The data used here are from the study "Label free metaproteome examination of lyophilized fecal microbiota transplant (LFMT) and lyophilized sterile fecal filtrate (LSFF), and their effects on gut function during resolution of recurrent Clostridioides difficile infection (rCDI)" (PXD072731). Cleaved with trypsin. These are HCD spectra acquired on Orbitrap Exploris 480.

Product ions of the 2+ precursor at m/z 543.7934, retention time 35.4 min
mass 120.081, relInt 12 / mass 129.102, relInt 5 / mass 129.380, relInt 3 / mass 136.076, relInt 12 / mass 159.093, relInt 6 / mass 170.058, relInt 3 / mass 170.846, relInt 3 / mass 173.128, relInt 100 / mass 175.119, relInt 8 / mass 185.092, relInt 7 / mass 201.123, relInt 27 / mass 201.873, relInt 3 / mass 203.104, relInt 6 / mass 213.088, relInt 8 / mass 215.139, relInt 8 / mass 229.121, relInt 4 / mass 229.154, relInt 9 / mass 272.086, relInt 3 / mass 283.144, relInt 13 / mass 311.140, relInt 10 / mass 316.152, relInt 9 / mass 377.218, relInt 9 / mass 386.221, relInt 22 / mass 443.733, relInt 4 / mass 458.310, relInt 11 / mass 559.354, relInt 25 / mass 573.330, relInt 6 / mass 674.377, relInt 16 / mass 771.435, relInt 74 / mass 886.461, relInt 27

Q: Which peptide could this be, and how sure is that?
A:
1. SLDPDTGLLR | confident, 99%

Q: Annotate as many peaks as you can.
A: 173.128 a2 | 175.119 y1 | 185.092 int. DP-CO | 201.123 b2 | 213.088 int. DP | 316.152 b3 | 377.218 y7-H2O²⁺ | 386.221 y7²⁺ | 443.733 y8²⁺ | 458.310 y4 | 559.354 y5 | 674.377 y6 | 771.435 y7 | 886.461 y8

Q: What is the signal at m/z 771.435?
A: At m/z 771.435: y7, corresponding to the last 7 residues (PDTGLLR), charge 1+.

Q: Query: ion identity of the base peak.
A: Peak at m/z 173.128, assigned a2: the first 2 residues (SL), charge 1+, minus CO.

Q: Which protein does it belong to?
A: Cadherin-related family member 2 (CDHR2, Q9BYE9), residues 634 to 643.

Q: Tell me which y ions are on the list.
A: y1, y4, y5, y6, y7 and y8.